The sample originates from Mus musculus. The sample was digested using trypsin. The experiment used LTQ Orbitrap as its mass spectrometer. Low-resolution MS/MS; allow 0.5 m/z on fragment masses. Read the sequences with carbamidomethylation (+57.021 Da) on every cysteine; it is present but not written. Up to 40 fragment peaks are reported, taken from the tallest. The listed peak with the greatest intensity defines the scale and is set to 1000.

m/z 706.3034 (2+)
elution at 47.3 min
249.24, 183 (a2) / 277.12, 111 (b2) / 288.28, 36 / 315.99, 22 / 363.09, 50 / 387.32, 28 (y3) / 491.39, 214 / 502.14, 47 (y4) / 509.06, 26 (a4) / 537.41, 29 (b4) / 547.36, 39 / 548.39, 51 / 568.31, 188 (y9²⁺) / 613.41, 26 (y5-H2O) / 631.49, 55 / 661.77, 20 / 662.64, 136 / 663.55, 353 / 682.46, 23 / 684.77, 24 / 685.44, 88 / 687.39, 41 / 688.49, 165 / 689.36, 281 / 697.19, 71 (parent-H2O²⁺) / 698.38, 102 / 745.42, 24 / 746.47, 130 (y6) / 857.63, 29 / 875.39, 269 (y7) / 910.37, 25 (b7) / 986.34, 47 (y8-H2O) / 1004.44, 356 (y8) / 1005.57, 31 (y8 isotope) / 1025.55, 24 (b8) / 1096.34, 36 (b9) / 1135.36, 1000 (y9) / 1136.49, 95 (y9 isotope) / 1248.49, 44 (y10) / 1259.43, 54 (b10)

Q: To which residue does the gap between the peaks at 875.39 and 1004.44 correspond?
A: The gap is 129.05, which matches glutamate (E), residue mass 129.04.

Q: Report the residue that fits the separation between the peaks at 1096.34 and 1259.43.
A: Observed difference: 163.09. Matching residue: tyrosine (Y). Residue mass: 163.06.

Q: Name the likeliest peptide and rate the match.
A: YLMEEDEDAYK(+6.02) (99%)

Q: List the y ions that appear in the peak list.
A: y3, y4, y6, y7, y8, y9 and y10.

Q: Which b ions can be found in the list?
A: b2, b4, b7, b8, b9 and b10.

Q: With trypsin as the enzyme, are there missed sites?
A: Count: 0.